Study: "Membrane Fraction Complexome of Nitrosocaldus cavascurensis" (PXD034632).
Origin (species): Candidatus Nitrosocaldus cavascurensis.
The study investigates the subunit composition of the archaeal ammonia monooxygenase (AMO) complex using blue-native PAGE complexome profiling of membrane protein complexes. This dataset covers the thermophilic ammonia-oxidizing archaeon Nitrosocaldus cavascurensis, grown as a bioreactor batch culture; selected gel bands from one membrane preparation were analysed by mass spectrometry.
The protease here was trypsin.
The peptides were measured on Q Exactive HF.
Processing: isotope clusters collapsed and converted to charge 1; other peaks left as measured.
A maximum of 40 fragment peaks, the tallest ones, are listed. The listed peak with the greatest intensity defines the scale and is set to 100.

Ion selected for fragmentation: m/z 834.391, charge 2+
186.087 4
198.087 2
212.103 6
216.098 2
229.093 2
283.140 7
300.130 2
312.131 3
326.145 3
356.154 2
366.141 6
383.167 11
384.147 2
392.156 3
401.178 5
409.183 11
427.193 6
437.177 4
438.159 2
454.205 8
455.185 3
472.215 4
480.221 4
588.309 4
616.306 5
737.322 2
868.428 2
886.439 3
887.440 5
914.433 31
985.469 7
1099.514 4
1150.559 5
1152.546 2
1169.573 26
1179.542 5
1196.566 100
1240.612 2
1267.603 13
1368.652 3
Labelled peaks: y6 616.306, y9 914.433, y10 985.469, y11 1099.514, y12 1196.566, y13 1267.603, y14 1368.652, b2 186.087, b3 300.130, b4 401.178, b5 472.215, y12-NH3 1179.542, b4-H2O 383.167, b4-NH3 384.147, b5-H2O 454.205, b5-NH3 455.185, b8-NH3 737.322, internal NT-H2O 198.087, internal PN 212.103, internal NT 216.098, internal NN 229.093, internal APN 283.140
Proposed sequence: ANNTAPNAPSNPATGS[Formyl]R
Confidence in the match: possible
Runners-up: ANNTAPNAPSNPAT[Formyl]GSR, unlikely; ANNTAPNAPS[Formyl]NPATGSR, unlikely
Protein match: Putative Surface associated S-layer protein (NCAV_0187, A0A2K5AP30) | Species: Candidatus Nitrosocaldus